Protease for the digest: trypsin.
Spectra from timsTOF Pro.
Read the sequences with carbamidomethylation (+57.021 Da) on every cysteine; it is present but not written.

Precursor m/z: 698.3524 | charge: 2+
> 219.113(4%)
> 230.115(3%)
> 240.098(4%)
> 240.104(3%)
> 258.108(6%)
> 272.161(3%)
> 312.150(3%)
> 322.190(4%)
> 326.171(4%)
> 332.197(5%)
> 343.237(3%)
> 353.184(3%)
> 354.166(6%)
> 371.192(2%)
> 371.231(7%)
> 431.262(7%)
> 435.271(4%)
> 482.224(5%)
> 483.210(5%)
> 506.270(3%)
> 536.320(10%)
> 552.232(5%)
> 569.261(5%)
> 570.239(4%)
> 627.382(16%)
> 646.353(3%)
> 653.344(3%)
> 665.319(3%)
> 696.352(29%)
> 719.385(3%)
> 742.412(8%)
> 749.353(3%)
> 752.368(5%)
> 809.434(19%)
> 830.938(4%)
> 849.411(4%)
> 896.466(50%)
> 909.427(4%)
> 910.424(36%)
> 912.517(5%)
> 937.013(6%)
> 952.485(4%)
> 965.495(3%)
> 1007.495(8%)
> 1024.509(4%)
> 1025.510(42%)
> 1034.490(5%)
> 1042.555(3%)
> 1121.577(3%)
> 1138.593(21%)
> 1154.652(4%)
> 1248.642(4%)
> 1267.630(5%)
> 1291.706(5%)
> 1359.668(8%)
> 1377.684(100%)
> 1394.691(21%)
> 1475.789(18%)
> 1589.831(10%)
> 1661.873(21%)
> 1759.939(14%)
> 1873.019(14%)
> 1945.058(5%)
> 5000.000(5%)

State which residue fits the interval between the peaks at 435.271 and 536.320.
The separation is 101.049, consistent with threonine (T) at residue mass 101.048.

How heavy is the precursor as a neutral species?
M = (m/z − 1.00728) × 2 = 1394.690 Da.

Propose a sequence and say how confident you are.
* QEIESLCTIFR (prob. 0.99)

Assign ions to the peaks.
230.115 [a2], 240.098 [b2-H2O], 258.108 [b2], 322.190 [y2], 353.184 [b3-H2O], 354.166 [b3-NH3], 371.192 [b3], 435.271 [y3], 482.224 [b4-H2O], 483.210 [b4-NH3], 536.320 [y4], 569.261 [b5-H2O], 570.239 [b5-NH3], 696.352 [y5], 809.434 [y6], 896.466 [y7], 1007.495 [y8-H2O], 1025.510 [y8], 1121.577 [y9-NH3], 1138.593 [y9], 1267.630 [y10]

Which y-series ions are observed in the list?
y2, y3, y4, y5, y6, y7, y8, y9 and y10.

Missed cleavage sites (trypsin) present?
No, none.

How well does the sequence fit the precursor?
Computed m/z 698.3505, giving +2.8 ppm error.